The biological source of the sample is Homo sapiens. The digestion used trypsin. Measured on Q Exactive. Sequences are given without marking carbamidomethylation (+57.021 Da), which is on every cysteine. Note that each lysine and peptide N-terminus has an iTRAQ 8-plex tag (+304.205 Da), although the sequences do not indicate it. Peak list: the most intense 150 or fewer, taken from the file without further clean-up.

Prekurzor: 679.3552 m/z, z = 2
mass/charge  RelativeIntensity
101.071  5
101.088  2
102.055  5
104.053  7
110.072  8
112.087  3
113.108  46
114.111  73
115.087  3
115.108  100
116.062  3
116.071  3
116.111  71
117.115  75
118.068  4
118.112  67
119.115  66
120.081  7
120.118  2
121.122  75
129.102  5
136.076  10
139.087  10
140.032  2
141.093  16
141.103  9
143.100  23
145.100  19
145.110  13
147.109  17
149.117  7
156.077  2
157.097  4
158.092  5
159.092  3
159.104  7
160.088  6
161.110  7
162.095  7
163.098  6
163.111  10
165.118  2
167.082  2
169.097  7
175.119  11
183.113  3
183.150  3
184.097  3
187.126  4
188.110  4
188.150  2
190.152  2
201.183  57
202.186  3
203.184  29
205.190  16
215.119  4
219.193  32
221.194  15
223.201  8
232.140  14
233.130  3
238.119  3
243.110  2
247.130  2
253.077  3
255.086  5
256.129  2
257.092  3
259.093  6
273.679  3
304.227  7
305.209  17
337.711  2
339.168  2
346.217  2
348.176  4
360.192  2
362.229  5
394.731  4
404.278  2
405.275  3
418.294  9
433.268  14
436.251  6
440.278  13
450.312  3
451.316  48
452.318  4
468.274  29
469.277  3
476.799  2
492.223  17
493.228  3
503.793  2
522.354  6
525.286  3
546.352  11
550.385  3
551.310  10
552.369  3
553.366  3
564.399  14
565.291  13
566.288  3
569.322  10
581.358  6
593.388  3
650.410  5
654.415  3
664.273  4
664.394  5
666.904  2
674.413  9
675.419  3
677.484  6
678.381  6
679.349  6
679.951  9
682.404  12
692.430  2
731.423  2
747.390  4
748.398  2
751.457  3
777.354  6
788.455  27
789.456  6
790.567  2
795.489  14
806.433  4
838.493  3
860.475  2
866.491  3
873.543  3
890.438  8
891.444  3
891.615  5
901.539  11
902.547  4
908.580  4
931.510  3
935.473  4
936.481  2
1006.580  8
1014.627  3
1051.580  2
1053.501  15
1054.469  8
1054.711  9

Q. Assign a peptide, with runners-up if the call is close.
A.
  YLLGDMEGR | firm, 99%

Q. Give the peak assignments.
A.
102.055,imm(E)
104.053,imm(M)
112.087,imm(R-NH3)
113.108,reporter
114.111,reporter
115.108,reporter
116.111,reporter
117.115,reporter
118.112,reporter
119.115,reporter
120.118,reporter
121.122,reporter
136.076,imm(Y)
158.092,y1-NH3
175.119,y1
232.140,y2
440.278,a1
468.274,b1
469.277,b1 M+1
492.223,y4
493.228,y4 M+1
581.358,b2
664.273,y6
751.457,b4
777.354,y7
838.493,a5
866.491,b5
890.438,y8
891.444,y8 M+1

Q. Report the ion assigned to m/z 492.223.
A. m/z 492.223 corresponds to y4, i.e. the last 4 residues (MEGR), charge 1+.

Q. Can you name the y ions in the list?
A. y1, y2, y4, y6, y7 and y8.

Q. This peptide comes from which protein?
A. DNA damage-binding protein 1 (DDB1, Q16531), residues 271 to 279.

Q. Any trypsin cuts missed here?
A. Count: 0.